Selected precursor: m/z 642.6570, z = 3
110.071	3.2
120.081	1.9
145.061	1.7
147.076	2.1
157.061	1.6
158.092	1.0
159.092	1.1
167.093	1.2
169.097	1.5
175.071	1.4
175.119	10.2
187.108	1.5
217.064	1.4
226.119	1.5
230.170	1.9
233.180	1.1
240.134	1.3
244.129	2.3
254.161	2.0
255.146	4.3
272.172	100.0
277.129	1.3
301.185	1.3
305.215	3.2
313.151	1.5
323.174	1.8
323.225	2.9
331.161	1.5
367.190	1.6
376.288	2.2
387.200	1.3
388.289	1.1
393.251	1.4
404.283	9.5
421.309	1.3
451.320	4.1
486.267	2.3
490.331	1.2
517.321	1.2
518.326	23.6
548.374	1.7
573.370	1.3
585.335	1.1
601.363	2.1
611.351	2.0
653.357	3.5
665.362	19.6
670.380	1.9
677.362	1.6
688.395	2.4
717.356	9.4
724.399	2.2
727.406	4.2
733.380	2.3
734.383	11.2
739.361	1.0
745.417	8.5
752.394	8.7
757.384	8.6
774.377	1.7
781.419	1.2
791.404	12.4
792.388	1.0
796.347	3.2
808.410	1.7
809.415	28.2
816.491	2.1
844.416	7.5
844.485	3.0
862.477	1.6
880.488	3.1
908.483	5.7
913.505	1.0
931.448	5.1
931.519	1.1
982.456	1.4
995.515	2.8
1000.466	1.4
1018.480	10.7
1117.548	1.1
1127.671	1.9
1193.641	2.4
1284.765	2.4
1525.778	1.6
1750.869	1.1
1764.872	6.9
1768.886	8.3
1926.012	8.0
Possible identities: {"[TMTpro]-VNM[Oxidation]SGVSSSN[Deamidated]GVVDPR": "fairly high, 95%"}
Molecular formula: C72[13C]7H133N21[15N]2O30S | Calculated mass: 1924.9485 Da | Intensity explained: 75% | Cleavages seen: 14 of 15 | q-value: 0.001 | Measured neutral mass: 1924.949 Da
Ions assigned: 272.172 is y2, 809.415 is b5, 518.326 is b2, 665.362 is b3, 791.404 is b5-H2O, 734.383 is b4-H2O, 1018.480 is y10, 175.119 is y1, 404.283 is b1, 752.394 is b4, 757.384 is y7, 745.417 is b5-CH4SO, 844.416 is y8, 908.483 is b6, 931.448 is y9, 255.146 is y2-NH3, 305.215 is cleaved tag, 880.488 is a6, 844.485 is b6-CH4SO, 995.515 is b7, 688.395 is b4-CH4SO, 244.129 is int(SGV), 486.267 is y4, 376.288 is a1, 724.399 is a4, 147.076 is int(SS-CO), 601.363 is b3-CH4SO, 254.161 is y2-H2O, 145.061 is int(SG), 157.061 is int(SS-H2O), 331.161 is int(SGVS), 226.119 is int(SGV-H2O), 187.108 is int(VS), 169.097 is int(VS-H2O), 175.071 is int(SS), 1000.466 is y10-H2O, 387.200 is y3, 490.331 is a2, 781.419 is a5, 931.519 is b7-CH4SO, 585.335 is y5, 1117.548 is y11, 158.092 is y1-NH3, 792.388 is b5-NH3

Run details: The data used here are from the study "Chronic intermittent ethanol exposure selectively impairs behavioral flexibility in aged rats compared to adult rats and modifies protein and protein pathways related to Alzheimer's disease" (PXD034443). The sample was obtained from Rattus norvegicus. Sample details: material: hippocampus; time: aged (70 weeks old at start); tmt mix: ethanol gavage and water gavage rats; fraction: 15. Digestion enzyme: trypsin. The instrument used was Q Exactive HF.